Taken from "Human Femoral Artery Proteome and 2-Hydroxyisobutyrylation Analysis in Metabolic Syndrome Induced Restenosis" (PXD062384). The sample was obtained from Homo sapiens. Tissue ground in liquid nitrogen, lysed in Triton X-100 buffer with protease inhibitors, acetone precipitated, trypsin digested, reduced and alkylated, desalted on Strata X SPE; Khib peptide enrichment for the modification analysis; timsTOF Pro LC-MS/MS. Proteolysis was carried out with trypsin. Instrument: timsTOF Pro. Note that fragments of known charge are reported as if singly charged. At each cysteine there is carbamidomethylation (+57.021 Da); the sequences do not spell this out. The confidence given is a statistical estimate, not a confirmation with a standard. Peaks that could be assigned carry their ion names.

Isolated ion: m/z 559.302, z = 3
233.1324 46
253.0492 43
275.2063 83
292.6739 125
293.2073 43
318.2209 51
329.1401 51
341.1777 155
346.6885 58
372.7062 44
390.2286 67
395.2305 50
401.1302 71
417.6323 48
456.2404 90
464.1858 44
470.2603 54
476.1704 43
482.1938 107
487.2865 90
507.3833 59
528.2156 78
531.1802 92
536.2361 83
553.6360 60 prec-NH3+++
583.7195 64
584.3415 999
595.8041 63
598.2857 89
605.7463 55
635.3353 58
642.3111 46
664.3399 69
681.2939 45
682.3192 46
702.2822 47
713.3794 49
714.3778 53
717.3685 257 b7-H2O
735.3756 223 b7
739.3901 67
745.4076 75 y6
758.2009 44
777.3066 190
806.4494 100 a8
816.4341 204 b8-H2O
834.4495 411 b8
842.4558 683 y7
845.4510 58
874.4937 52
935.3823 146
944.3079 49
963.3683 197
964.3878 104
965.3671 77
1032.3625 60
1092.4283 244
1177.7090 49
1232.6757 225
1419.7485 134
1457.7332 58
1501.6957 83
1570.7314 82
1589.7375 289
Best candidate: AKHPEATVPQYHAVK, 60%